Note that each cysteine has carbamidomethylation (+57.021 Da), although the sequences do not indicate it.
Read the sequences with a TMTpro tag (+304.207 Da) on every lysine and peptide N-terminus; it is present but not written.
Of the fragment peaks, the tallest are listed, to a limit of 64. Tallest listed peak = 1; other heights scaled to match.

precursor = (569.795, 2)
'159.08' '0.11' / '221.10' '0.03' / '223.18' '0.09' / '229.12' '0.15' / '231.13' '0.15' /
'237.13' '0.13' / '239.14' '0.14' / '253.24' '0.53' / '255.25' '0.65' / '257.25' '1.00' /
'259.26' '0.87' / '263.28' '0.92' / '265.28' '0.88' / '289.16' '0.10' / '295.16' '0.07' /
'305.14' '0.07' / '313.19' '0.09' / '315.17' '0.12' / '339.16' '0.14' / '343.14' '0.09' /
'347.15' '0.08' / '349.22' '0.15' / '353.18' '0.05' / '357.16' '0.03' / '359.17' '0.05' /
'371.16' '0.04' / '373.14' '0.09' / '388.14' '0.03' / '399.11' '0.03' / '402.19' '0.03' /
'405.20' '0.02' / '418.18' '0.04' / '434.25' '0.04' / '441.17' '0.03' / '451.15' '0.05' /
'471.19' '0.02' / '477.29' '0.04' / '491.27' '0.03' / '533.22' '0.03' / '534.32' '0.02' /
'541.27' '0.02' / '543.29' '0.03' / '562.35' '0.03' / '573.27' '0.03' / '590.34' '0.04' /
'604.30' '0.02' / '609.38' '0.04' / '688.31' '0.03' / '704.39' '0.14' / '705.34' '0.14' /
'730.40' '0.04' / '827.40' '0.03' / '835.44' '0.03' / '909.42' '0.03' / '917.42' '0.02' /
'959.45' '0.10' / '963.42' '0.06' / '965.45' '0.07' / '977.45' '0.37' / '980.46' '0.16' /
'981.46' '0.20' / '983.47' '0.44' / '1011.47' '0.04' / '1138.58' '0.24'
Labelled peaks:
| m/z | ion |
|---|---|
| 705.34 | y6 |
| 353.18 | y6^2+ |
| 434.25 | b1 |
| 491.27 | b2 |
| 590.34 | b3 |
| 704.39 | b4 |
| 835.44 | b5 |
| 418.18 | y3-NH3 |
| 688.31 | y6-NH3 |
| 562.35 | a3 |
| 1138.58 | precursor |
Peptide matches:
* EGVNMER (confidence 0.45)

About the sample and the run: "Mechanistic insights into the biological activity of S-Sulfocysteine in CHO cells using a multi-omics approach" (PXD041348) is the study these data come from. Sample species: Cricetulus griseus. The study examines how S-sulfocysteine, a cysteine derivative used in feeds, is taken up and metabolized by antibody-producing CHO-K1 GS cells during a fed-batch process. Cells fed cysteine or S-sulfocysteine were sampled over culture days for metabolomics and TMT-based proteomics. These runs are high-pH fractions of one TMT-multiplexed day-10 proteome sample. Sample conditions: run type: fraction series; strain: CHO-K1 GS; material: cells; extract: tryptic peptides, high pH reversed-phase fraction; fraction: fraction 1. Enzymatic digestion was performed using trypsin. Acquisition was done on timsTOF Pro.